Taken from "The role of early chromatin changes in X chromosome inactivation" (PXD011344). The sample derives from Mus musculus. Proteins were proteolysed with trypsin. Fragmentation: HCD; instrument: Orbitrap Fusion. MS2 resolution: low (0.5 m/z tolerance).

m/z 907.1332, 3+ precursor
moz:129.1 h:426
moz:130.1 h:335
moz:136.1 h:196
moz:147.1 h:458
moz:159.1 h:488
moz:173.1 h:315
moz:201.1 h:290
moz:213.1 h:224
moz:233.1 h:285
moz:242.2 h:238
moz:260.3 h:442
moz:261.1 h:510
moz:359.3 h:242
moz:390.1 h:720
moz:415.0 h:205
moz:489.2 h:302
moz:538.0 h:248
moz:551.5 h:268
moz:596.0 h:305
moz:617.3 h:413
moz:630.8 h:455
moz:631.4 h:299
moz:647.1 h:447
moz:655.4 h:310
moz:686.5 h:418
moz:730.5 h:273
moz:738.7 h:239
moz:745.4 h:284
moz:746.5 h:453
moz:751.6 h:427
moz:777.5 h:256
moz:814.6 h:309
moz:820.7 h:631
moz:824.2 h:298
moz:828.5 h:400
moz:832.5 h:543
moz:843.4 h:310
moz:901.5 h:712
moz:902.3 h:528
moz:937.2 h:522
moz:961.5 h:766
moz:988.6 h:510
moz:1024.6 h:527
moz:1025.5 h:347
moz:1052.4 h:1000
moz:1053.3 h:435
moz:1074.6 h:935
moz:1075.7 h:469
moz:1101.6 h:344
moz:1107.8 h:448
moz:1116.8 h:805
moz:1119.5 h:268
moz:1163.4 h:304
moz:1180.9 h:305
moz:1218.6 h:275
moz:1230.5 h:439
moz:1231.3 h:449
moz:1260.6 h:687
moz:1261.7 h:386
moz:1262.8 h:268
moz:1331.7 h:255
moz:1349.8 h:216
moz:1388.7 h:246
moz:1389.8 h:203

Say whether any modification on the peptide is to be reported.
No, nothing to report.

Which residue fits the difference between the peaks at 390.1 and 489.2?
Difference 99.1, in line with valine (V) (residue mass 99.1).

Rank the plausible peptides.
{"MEEVQKEASSVLQWLESKEEVLK": "99%"}

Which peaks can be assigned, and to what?
- 147.1: y1
- 159.1: imm. W
- 233.1: a2
- 242.2: y2-H2O
- 260.3: y2
- 261.1: b2
- 359.3: y3
- 390.1: b3
- 489.2: b4
- 538.0: y9++
- 551.5: b10-H2O++
- 617.3: b5 or y5
- 730.5: b13++
- 745.4: b6 or y6
- 751.6: y12++
- 777.5: y20+++
- 820.7: y21+++ or b21+++
- 832.5: y7
- 901.5: prec-H2O+++
- 961.5: y8
- 1052.4: y18++ or b18++
- 1074.6: y9
- 1075.7: y9 iso1
- 1116.8: b19++
- 1119.5: b10
- 1180.9: b20++
- 1218.6: b11
- 1230.5: b21++ or y21++
- 1260.6: y10
- 1261.7: y10 iso1
- 1331.7: b12
- 1388.7: y11
- 1389.8: y11 iso1

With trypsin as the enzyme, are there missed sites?
No cut occurred after K6 and K18, so the count is 2.

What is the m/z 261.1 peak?
m/z 261.1 represents b2, namely the first 2 residues (ME), charge 1+.

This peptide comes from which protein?
Microtubule-actin cross-linking factor 1, isoforms 1/2/3/4 (Macf1, Q9QXZ0), residues 4429 to 4451.